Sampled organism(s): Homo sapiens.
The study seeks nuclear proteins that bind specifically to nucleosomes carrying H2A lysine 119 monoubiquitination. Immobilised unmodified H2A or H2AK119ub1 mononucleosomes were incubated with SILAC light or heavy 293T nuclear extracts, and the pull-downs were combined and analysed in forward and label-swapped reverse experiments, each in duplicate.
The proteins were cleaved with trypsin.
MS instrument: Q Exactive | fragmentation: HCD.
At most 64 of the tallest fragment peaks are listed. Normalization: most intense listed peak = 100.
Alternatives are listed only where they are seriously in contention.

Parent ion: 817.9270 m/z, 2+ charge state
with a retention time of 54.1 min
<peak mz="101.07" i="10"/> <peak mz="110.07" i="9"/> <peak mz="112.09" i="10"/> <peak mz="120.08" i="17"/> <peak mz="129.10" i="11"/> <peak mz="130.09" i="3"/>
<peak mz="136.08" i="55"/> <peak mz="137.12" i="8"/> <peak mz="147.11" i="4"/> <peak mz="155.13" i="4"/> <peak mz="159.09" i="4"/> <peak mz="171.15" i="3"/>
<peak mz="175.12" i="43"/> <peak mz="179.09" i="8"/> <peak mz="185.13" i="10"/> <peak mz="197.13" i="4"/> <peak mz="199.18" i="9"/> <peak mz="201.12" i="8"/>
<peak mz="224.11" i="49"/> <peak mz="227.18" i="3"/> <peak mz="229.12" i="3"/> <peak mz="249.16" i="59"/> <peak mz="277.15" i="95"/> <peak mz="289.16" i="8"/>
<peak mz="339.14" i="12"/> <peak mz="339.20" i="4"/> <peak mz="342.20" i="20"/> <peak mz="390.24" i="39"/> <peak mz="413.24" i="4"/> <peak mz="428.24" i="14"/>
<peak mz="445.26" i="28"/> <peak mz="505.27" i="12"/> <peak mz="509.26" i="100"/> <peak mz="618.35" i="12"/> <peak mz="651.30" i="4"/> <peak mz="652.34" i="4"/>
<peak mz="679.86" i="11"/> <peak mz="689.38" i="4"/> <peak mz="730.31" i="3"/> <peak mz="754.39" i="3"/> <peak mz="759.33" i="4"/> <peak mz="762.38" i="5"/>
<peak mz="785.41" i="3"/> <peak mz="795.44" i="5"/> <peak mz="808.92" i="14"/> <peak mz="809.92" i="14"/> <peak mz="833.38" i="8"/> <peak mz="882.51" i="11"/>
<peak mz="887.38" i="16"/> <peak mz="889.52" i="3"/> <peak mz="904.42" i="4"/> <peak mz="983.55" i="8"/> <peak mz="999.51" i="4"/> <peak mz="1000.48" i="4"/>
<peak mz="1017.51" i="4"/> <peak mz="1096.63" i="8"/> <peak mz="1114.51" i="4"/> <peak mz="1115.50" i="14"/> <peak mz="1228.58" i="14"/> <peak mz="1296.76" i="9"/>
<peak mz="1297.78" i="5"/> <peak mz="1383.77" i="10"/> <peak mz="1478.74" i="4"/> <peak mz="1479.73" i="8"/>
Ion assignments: 509.26 = y9++; 277.15 = b2; 249.16 = a2; 136.08 = imm Y; 175.12 = y1; 390.24 = b3; 445.26 = y3; 342.20 = internal LID; 1115.50 = y10-NH3; 808.92 = prec-H2O++; 428.24 = y3-NH3; 1228.58 = y11-NH3; 505.27 = internal YLID; 618.35 = b5; 679.86 = y12++; 185.13 = internal LA; 112.09 = imm R-NH3; 199.18 = internal LI-CO; 201.12 = internal ID-CO; 833.38 = y7; 1017.51 = y9; 904.42 = y8; 1000.48 = y9-NH3; 759.33 = y6-NH3; 413.24 = internal IDLA; 229.12 = internal ID; 227.18 = internal LI
Matches:
1) LYLIDLAGSEDNRR 99%
Mods: none; Matched intensity: 67%; Measured neutral mass: 1633.839 Da